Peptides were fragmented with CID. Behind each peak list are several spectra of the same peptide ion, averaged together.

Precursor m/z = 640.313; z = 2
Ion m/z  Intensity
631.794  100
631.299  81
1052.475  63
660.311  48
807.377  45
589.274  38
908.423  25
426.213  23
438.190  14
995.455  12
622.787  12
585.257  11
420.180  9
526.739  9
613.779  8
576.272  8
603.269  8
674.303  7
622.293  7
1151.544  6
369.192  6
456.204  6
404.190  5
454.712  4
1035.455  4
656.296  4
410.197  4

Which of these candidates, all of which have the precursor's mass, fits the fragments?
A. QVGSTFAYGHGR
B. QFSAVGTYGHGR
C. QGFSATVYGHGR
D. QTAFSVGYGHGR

Answer: A

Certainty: very high
Fragment ions: 369.192 y3+, 426.213 y4+, 589.274 y5+, 660.311 y6+, 807.377 y7+, 404.190 y7++, 908.423 y8+, 454.712 y8++, 995.455 y9+, 1052.475 y10+, 526.739 y10++, 1151.544 y11+, 576.272 y11++, 1035.455 y10-NH3+, 456.204 b5-NH3+, 603.269 b6-NH3+, 674.303 b7-NH3+, 631.299 p-H2O++, 631.794 p-NH3++